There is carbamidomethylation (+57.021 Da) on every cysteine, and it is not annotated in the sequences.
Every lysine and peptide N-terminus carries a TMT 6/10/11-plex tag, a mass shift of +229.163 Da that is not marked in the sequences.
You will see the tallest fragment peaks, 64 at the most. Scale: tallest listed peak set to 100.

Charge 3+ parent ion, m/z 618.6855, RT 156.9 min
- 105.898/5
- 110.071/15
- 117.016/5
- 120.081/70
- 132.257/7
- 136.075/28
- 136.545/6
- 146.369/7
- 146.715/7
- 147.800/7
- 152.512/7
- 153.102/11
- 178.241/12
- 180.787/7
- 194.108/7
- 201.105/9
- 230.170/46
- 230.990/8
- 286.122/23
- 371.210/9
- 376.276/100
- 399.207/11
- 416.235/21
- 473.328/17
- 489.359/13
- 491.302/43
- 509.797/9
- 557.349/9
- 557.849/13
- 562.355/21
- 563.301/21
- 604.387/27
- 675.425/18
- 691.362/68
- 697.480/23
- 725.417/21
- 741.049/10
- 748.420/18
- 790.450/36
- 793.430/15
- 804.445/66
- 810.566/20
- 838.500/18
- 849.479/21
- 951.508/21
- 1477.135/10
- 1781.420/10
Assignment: GEFQLFLDALDK - secure
Modified residues: only the fixed ones; Share of listed intensity explained: 55%; Bonds covered: 10 of 11; Precursor neutral mass: 1853.035 Da
Peak labels:
120.081 → imm F
230.170 → whole tag
376.276 → y1
416.235 → b2
491.302 → y2
563.301 → b3
604.387 → y3
675.425 → y4
691.362 → b4
790.450 → y5
804.445 → b5
951.508 → b6

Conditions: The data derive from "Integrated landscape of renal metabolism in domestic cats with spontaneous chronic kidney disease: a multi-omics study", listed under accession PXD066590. The sample originates from Felis catus. Conditions of this sample: material: kidney medulla. The protease here was trypsin. Instrument of acquisition: Orbitrap Fusion Lumos.